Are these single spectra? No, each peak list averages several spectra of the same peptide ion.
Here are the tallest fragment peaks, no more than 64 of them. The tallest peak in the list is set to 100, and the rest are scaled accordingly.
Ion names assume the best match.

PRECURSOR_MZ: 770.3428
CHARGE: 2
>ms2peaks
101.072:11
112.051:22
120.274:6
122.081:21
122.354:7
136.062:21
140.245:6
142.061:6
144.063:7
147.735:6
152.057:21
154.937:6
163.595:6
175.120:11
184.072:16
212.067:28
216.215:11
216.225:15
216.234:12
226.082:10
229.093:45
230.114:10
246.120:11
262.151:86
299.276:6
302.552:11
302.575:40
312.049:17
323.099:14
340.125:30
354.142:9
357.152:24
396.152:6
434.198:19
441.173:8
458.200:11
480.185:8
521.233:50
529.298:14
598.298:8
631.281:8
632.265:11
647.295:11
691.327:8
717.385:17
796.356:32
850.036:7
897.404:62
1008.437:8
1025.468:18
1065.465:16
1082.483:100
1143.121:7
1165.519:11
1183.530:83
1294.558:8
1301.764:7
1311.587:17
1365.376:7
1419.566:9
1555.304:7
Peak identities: {"175.120": "y1", "262.151": "y2", "434.198": "y4", "521.233": "y5", "796.356": "y7", "897.404": "y8", "1025.468": "y9", "1082.483": "y10", "1183.530": "y11", "1311.587": "y12", "229.093": "b2", "357.152": "b3", "458.200": "b4", "631.281": "y6-H2O", "632.265": "y6-NH3", "1008.437": "y9-NH3", "1065.465": "y10-NH3", "1165.519": "y11-H2O", "1294.558": "y12-NH3", "647.295": "y12-H2O^2", "212.067": "b2-NH3", "340.125": "b3-NH3", "441.173": "b4-NH3", "230.114": "internal QT", "101.072": "imm(Q)"}
Candidate peptides: {"NNQTGQTFQSGDSR": "firm"}
Modifications: none; Theoretical neutral mass: 1538.6710 Da; Order taken from the database: F8-Q9, G11-D12

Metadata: The material is from Escherichia coli. Peptide fragmentation: HCD.